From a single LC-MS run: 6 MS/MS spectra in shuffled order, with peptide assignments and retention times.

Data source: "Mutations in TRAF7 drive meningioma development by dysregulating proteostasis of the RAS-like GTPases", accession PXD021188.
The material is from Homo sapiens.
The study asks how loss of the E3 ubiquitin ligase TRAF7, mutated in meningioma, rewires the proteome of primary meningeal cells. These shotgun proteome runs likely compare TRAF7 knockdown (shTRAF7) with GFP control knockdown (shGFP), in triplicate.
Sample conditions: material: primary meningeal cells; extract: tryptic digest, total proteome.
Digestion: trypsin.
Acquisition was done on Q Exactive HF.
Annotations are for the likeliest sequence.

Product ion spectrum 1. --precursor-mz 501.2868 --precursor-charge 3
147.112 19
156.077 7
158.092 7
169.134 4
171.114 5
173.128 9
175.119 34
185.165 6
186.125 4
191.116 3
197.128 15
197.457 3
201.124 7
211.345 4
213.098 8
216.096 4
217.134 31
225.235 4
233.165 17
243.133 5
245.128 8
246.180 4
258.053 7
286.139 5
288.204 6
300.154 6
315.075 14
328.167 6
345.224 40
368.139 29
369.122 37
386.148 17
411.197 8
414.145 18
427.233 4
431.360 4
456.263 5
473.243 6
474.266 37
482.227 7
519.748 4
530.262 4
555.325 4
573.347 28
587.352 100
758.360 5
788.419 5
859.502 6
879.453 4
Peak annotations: 158.092 = y1-NH3; 175.119 = y1; 288.204 = y2; 300.154 = int(IEG); 345.224 = y3; 456.263 = y4-H2O; 474.266 = y4; 530.262 = b5; 587.352 = y5
Likeliest peptide: LNSQSKRTIEGLR, almost certain
Retention time: 98.4 min

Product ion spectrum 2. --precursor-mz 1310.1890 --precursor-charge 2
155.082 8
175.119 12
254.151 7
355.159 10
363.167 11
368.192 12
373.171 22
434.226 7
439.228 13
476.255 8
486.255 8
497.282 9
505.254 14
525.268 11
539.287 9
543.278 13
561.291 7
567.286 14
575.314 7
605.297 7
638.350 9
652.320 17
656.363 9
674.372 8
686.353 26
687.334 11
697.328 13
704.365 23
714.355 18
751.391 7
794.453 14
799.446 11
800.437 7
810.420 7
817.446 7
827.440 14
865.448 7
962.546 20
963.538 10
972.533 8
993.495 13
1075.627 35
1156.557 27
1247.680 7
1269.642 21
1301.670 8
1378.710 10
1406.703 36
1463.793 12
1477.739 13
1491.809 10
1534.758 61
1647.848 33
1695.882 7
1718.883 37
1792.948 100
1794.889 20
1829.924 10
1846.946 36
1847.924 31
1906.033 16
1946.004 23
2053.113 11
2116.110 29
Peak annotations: 175.119 = y1; 373.171 = b4-H2O; 486.255 = b5-H2O; 505.254 = y4; 543.278 = b6-H2O; 561.291 = b6; 652.320 = y5; 656.363 = b7-H2O; 674.372 = b7; 751.391 = y6; 972.533 = b10; 993.495 = y8; 1156.557 = y9; 1269.642 = y10; 1301.670 = parent-NH3^2+; 1406.703 = y11; 1477.739 = y12; 1534.758 = y13; 1647.848 = y14; 1718.883 = y15; 1829.924 = y16-NH3; 1846.946 = y16; 1946.004 = y17; 2116.110 = y19
Likeliest peptide: STTTIGLVQALGAHLYQNVFAC(cam)VR, almost certain
Retention time: 136.4 min

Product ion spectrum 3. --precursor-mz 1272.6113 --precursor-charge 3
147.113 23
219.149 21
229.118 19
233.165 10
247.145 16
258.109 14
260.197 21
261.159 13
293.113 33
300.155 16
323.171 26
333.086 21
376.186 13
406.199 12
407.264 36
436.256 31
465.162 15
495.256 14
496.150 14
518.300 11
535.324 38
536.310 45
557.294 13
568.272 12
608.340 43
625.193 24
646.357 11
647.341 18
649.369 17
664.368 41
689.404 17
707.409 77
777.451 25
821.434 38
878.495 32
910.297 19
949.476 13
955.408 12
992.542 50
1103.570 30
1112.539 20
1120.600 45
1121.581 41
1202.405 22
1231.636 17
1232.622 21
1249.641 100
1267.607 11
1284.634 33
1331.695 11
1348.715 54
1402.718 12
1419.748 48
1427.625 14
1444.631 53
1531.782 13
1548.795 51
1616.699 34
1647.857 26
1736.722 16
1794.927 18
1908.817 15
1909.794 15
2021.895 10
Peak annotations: 147.113 = y1; 219.149 = int(FV-CO); 229.118 = int(VE); 233.165 = int(LF-CO); 247.145 = int(FV); 258.109 = int(EQ); 260.197 = y2; 261.159 = int(LF); 293.113 = int(YE); 300.155 = int(VEA); 323.171 = int(PPQ); 333.086 = int(C(cam)GD); 376.186 = int(FVE); 406.199 = int(YEL); 407.264 = y3; 436.256 = int(PPQI); 465.162 = int(GDYE); 495.256 = b5; 496.150 = int(YC(cam)GD); 518.300 = y4-H2O; 535.324 = int(PPQIV); 536.310 = y4; 608.340 = b6; 646.357 = y5-H2O; 647.341 = y5-NH3; 649.369 = int(PPQIVN); 664.368 = y5; 689.404 = b7-H2O; 707.409 = b7; 777.451 = y6; 878.495 = y7; 992.542 = y8; 1120.600 = y9; 1231.636 = y10-H2O; 1232.622 = y10-NH3; 1249.641 = y10; 1267.607 = b12-NH3; 1284.634 = b12; 1331.695 = y11-NH3; 1348.715 = y11; 1402.718 = y12-NH3; 1419.748 = y12; 1427.625 = b13-NH3; 1548.795 = y13; 1616.699 = b15; 1647.857 = y14; 1794.927 = y15; 1908.817 = b17; 2021.895 = b18
Likeliest peptide: ATPPQIVNGDQYC(cam)GDYELFVEAVEQNTLQEFLK, almost certain
Retention time: 145.1 min

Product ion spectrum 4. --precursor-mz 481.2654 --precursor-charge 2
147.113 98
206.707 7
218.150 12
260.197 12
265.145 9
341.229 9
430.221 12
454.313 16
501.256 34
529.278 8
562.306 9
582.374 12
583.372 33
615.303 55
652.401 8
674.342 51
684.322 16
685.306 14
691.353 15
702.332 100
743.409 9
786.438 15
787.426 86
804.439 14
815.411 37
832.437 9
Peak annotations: 147.113 = y1; 260.197 = y2; 430.221 = b3; 501.256 = b4; 615.303 = b5; 674.342 = a6; 684.322 = b6-H2O; 685.306 = b6-NH3; 702.332 = b6; 787.426 = a7; 815.411 = b7
Likeliest peptide: RC(cam)IANSLK, almost certain
Retention time: 38.3 min

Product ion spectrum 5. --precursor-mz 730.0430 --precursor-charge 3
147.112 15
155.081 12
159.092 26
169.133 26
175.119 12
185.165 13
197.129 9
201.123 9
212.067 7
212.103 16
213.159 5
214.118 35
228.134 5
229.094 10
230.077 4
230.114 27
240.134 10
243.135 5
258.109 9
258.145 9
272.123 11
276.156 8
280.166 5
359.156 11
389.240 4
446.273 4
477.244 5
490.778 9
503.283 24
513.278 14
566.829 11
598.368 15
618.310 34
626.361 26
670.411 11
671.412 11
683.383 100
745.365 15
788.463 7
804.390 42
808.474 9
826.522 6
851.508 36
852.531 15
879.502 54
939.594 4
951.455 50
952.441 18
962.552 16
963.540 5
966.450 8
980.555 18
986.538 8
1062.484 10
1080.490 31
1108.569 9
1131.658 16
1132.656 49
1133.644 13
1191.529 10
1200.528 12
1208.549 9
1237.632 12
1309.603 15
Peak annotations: 147.112 = y1; 155.081 = int(GP); 159.092 = imm(W); 169.133 = int(PV-CO); 197.129 = int(PV); 201.123 = int(VT); 212.103 = int(TQ-H2O); 228.134 = int(NL); 230.077 = int(DN); 230.114 = int(TQ); 243.135 = int(LE); 258.109 = int(EQ); 258.145 = y2-H2O; 276.156 = y2; 359.156 = int(TQE); 389.240 = y3; 490.778 = b9^2+; 503.283 = y4; 513.278 = b4; 598.368 = a5; 618.310 = y5; 626.361 = b5; 683.383 = b6; 804.390 = y6; 851.508 = a8; 879.502 = b8; 951.455 = y7; 962.552 = b9-H2O; 980.555 = b9; 1062.484 = y8-H2O; 1080.490 = y8; 1191.529 = y9-NH3; 1208.549 = y9; 1309.603 = y10
Likeliest peptide: VREQLGPVTQEFWDNLEK, almost certain
Retention time: 114.6 min

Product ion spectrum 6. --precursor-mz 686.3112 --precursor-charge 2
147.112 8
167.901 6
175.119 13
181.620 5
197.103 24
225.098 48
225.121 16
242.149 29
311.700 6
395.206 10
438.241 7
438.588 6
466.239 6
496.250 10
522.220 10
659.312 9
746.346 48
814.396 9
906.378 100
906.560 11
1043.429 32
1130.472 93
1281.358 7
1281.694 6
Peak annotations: 175.119 = y1; 197.103 = int(SH-CO); 225.098 = int(SH); 225.121 = b2-NH3; 242.149 = b2; 395.206 = y3; 466.239 = b4; 496.250 = y4; 522.220 = y8^2+; 659.312 = y5; 746.346 = y6; 906.378 = y7; 1043.429 = y8; 1130.472 = y9
Likeliest peptide: IQSHC(cam)SYTYGR, almost certain
Retention time: 41.4 min